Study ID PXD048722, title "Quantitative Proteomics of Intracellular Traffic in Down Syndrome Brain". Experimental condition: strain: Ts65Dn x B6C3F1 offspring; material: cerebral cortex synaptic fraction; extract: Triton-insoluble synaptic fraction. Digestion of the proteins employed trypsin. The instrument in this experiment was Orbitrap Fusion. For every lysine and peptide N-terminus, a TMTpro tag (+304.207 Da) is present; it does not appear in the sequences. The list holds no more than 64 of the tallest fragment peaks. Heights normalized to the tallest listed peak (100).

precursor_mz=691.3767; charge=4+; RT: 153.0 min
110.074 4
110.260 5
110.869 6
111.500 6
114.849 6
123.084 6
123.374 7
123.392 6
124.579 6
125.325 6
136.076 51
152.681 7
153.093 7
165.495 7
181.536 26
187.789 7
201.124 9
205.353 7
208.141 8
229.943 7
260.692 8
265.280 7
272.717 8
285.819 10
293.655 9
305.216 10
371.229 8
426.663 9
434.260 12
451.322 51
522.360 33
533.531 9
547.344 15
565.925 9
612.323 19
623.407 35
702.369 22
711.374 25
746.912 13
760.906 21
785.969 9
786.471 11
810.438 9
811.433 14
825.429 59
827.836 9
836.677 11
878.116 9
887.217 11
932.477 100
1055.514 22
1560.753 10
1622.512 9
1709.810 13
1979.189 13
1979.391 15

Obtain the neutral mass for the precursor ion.
The neutral mass is 2761.478 Da, from (m/z − 1.00728) × 4.

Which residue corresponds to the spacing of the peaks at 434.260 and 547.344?
Delta = 113.084; match: leucine or isoleucine (L/I) (residue mass 113.084).

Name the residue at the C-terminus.
Lysine [K].

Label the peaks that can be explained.
immonium Y = 136.076, TV internal = 201.124, whole tag = 305.216, b1 = 434.260, y1 = 451.322, y2 = 522.360, b2 = 547.344, b8++ = 612.323, y3 = 623.407, b10-H2O++ = 702.369, b10++ = 711.374, b11++ = 760.906, y4 = 786.471, b12++ = 825.429, b14++ = 932.477

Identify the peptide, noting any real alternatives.
EIFDSRGNPTVEVDLYTAK (confidence 0.99)

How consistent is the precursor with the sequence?
Computed m/z 691.3769, giving -0.2 ppm error.

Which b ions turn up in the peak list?
b1, b2, b8, b10, b11, b12 and b14.

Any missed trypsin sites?
1 left uncut: after R6.